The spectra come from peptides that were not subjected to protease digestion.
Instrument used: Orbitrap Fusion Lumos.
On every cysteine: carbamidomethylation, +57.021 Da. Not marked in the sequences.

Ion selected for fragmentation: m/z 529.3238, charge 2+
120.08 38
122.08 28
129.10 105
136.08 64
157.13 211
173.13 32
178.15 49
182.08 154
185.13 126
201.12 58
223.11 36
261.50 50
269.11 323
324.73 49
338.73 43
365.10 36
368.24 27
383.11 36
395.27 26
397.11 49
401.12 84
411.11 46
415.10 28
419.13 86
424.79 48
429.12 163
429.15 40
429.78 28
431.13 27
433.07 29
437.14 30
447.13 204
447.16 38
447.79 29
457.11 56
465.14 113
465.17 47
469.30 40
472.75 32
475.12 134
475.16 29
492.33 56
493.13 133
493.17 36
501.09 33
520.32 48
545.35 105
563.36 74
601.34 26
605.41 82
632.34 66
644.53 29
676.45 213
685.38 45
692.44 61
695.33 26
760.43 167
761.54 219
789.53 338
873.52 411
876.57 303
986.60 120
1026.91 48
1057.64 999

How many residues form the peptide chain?
9 amino acid residues.

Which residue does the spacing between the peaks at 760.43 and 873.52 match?
The interval measures 113.09 and matches leucine or isoleucine (L/I), residue mass 113.08.

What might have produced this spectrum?
ALLKHLLSY, probability 99%

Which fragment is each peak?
{"Y immonium": 136.08, "a2": 157.13, "int. LS-CO": 173.13, "y1": 182.08, "b2": 185.13, "int. LS": 201.12, "y2": 269.11, "b6²⁺": 338.73, "b7²⁺": 395.27, "b8-H2O²⁺": 429.78, "int. LLKH": 492.33, "p-H2O²⁺": 520.32, "b5-H2O": 545.35, "b5": 563.36, "y5": 632.34, "b6": 676.45, "y6": 760.43, "a7": 761.54, "b7": 789.53, "y7": 873.52, "b8": 876.57, "y8": 986.60, "p": 1057.64}